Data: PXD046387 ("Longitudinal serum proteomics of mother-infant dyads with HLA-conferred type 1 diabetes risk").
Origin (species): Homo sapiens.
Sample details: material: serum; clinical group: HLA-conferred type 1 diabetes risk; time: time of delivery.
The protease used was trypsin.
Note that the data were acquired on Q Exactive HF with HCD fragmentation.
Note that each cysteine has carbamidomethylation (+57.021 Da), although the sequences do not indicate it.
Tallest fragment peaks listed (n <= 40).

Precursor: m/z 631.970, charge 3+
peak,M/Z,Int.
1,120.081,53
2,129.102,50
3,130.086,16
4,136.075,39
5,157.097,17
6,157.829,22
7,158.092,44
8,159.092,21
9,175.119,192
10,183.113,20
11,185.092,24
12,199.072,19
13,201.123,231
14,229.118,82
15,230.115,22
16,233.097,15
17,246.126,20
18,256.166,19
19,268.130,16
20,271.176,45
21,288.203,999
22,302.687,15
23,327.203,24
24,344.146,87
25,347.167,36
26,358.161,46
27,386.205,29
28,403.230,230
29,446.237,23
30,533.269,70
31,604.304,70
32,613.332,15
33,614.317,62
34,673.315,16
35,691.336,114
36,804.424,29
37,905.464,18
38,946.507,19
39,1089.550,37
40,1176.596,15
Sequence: DIQ[+0.9840]MTQSPSTLSASVGDR
ID confidence: moderate, 65%
Could also be: DIQMTQSPSTLSASVGDR as its M+1 isotope (very weak, 20%)
Assignments (top candidate): 158.092 y1-NH3 | 175.119 y1 | 201.123 a2 | 229.118 b2 | 347.167 y3 | 358.161 b3 | 446.237 y4 | 533.269 y5 | 604.304 y6 | 691.336 y7 | 804.424 y8 | 905.464 y9 | 1089.550 y11 | 1176.596 y12